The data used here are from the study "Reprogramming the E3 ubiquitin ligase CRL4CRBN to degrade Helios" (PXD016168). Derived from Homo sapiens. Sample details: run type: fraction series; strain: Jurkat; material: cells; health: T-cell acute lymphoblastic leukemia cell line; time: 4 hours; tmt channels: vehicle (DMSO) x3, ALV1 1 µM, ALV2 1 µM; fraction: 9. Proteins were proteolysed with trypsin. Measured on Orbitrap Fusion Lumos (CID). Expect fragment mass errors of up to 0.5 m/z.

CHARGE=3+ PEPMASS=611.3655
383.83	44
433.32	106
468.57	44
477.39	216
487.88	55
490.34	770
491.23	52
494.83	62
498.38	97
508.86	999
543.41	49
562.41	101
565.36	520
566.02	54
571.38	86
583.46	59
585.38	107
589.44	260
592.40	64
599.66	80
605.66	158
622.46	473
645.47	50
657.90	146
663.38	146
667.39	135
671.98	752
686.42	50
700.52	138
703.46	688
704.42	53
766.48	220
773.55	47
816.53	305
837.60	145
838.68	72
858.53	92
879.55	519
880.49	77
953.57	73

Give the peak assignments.
433.32 -> y(2) | 490.34 -> y(3) | 589.44 -> y(4) | 703.46 -> y(5) | 816.53 -> y(6) | 953.57 -> y(7) | 477.39 -> y(7)++ | 583.46 -> y(9)++ | 773.55 -> y(13)++ | 667.39 -> b(5) | 766.48 -> b(6) | 879.55 -> b(7) | 508.86 -> b(8)++ | 565.36 -> b(9)++ | 622.46 -> b(10)++ | 671.98 -> b(11)++ | 700.52 -> b(12)++ | 571.38 -> y(4)-H2O | 686.42 -> y(5)-NH3 | 663.38 -> b(11)-NH3++ or b(11)-H2O++ | 605.66 -> precursor-H2O+++ | 491.23 -> y(3) 13C | 704.42 -> y(5) 13C | 880.49 -> b(7) 13C

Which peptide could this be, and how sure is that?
{"[TMT6plex]-GPPGEVIHLNVGGK[TMT6plex]": 0.99}

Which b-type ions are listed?
b5, b6, b7, b8, b9, b10, b11 and b12.

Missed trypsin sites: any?
No missed cleavages.

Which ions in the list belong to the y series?
y2, y3, y4, y5, y6, y7, y9 and y13.